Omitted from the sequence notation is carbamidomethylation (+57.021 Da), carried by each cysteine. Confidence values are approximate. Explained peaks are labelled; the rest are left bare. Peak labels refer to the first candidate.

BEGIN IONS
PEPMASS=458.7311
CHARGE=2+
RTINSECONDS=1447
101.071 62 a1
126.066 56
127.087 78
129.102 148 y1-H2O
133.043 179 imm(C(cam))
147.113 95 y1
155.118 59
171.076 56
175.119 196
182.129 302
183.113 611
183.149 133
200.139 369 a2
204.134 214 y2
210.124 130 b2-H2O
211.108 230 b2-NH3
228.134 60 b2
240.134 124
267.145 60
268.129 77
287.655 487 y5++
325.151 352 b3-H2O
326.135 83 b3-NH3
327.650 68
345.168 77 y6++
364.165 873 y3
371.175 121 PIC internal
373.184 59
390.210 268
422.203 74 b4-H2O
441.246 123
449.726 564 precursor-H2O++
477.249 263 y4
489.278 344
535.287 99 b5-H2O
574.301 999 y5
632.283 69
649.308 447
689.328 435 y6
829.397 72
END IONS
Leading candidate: QVDPICGK
How sure: 0.99
Modified residues: only the fixed ones; Elemental formula: C38H65N11O13S; Monoisotopic mass: 915.4484 Da; Mass error: -0.8 ppm; Bonds covered: 6 of 7; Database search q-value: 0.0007; Cleavage: one end was not made by the enzyme

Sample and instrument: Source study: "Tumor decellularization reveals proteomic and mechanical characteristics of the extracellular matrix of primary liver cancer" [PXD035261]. The sample originates from Homo sapiens. enzyme=trypsin. MS2 spectra: HCD, acquired on Orbitrap Fusion Lumos.